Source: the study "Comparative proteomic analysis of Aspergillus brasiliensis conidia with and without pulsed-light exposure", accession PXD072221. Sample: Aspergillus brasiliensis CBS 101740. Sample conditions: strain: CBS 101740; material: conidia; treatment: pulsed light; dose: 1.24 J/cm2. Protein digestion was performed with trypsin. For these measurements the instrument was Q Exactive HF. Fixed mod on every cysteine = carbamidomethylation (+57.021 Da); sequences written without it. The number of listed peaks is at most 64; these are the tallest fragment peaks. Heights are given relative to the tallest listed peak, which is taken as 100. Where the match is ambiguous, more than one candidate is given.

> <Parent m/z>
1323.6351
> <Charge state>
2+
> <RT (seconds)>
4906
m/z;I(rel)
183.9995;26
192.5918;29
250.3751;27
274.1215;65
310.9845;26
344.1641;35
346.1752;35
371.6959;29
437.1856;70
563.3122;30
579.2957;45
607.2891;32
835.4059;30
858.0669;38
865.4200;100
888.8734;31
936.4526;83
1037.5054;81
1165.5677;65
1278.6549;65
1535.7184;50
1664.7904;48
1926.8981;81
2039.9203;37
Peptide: LCYVALDFEQEIQTASQSSSLEK - firm, 99%
Modified residues: only the fixed ones
Calculated monoisotopic mass: 2645.2531 Da
Mass error: +1.0 ppm
Matched intensity: 69%
Backbone bonds with an ion: 12 of 22
Protein match: Actin, gamma (ASPBRDRAFT_46489, A0A1L9UBY1)
Location: 216-238
Taxon: Aspergillus brasiliensis
Stretches of unproven order: L1-C2, V4-A5, E9-E11, S16-S18, S19-K23
Peak assignments: 865.4200 = y8 | 936.4526 = y9 | 1926.8981 = y17 | 1037.5054 = y10 | 437.1856 = b3 | 1165.5677 = y11 | 274.1215 = b2 | 1278.6549 = y12 | 1664.7904 = y15 | 579.2957 = a5 | 607.2891 = b5 | 563.3122 = y5 | 835.4059 = b7